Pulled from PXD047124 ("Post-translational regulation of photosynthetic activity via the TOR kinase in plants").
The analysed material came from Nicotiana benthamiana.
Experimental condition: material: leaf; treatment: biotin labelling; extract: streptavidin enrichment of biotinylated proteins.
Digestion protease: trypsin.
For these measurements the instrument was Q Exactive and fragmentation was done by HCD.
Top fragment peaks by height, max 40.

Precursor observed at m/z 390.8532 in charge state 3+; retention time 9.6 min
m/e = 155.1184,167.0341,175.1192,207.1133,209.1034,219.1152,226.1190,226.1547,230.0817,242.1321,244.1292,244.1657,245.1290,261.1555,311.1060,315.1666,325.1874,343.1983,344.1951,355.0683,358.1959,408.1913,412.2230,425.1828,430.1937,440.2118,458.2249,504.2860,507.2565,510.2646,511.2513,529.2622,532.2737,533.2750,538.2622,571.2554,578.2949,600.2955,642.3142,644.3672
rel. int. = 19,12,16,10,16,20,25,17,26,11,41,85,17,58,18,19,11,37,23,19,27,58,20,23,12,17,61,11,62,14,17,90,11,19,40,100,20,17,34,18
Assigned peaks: 261.16 (y2); 408.19 (y3); 571.26 (y4); 244.13 (b2); 343.20 (b3); 458.22 (b4); 529.26 (b5); 600.30 (b6); 344.20 (y3-CH4SO); 507.26 (y4-CH4SO); 578.29 (y5-CH4SO); 226.12 (b2-H2O); 325.19 (b3-H2O); 440.21 (b4-H2O); 511.25 (b5-H2O); 311.11 (int. YM[+15.9949])
Proposed peptides:
1) KDVDAAYM[+15.9949]NK	almost certain, 99%
Formula: C49H79N13O18S; Error: -0.8 ppm; Matched intensity: 56%; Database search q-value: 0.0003; Precursor neutral mass: 1169.538 Da; Order taken from the database: K1-D2, N9-K10